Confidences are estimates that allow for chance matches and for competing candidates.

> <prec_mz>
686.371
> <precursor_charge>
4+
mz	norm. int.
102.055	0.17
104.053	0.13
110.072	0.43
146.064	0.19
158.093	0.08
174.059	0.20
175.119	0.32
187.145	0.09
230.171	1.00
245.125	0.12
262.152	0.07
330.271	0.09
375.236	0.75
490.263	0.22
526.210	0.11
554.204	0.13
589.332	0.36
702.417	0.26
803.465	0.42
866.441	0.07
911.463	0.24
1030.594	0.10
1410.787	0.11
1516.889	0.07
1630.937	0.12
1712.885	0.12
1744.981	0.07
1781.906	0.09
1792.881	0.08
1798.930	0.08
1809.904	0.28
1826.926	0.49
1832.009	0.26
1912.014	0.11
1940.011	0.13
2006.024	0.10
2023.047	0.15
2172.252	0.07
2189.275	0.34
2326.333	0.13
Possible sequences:
  (+42.01)-MENHK(+229.16)SNNK(+229.16)ENITIVDISR (0.99)
Theoretical neutral mass: 2741.4536 Da
Share of listed intensity explained: 93%
Protein's organism: Homo sapiens
Observed mass: 2741.455 Da
Assignments: imm E 102.06, imm M 104.05, imm H 110.07, a1 146.06, y1-NH3 158.09, b1 174.06, y1 175.12, whole tag 230.17, y2-NH3 245.13, y2 262.15, y3 375.24, y4 490.26, a4 526.21, b4 554.20, y5 589.33, y6 702.42, y7 803.47, b5 911.46, y9 1030.59, y11 1516.89, y12 1630.94, b10 1712.89, y13 1744.98, a11 1798.93, b11-NH3 1809.90, b11 1826.93, y14 1832.01, a12 1912.01, b12 1940.01, b13-H2O 2023.05, y15-NH3 2172.25, y15 2189.28, y16 2326.33

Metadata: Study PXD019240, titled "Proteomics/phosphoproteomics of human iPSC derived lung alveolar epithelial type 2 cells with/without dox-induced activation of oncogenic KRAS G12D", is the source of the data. The sample comes from Homo sapiens. Digest: trypsin. Instrument for these spectra: Q Exactive HF-X. Multiply charged fragments may be listed at their singly charged m/z, since the data were charge-deconvoluted.